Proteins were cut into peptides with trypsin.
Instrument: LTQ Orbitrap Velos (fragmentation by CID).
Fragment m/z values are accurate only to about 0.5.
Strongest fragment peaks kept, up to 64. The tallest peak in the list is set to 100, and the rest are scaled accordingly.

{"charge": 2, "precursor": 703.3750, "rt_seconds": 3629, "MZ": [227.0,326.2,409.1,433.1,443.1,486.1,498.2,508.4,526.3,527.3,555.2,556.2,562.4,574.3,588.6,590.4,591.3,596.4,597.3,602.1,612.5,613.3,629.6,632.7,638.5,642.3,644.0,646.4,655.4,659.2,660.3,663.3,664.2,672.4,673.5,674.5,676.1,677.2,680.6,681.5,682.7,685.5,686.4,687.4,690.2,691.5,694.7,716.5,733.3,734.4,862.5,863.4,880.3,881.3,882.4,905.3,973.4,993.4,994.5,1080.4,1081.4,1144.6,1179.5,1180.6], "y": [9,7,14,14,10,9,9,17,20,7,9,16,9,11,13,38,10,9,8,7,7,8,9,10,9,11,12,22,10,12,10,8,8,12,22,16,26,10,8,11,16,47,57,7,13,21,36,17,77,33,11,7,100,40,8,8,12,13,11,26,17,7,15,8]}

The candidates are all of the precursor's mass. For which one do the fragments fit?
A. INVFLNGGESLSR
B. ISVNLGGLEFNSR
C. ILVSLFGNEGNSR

(C)
Matched b and y ion counts: 3 for A, 3 for B and 16 for C.

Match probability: 0.99
Assignments:
433.1	y4
733.3	y7 +GNE
880.3	y8 +F
993.4	y9 +L
1080.4	y10 +S
1179.5	y11 +V
590.4	y11++
227.0	b2 +IL
326.2	b3 +V
526.3	b5 +SL
673.5	b6 +F
973.4	b9 +GNE
1144.6	b11 +GN
659.2	y6-NH3
508.4	b5-H2O
655.4	b6-H2O
498.2	a5
694.7	precursor-H2O++
527.3	b5 isotope
734.4	y7 isotope
881.3	y8 isotope
1081.4	y10 isotope
1180.6	y11 isotope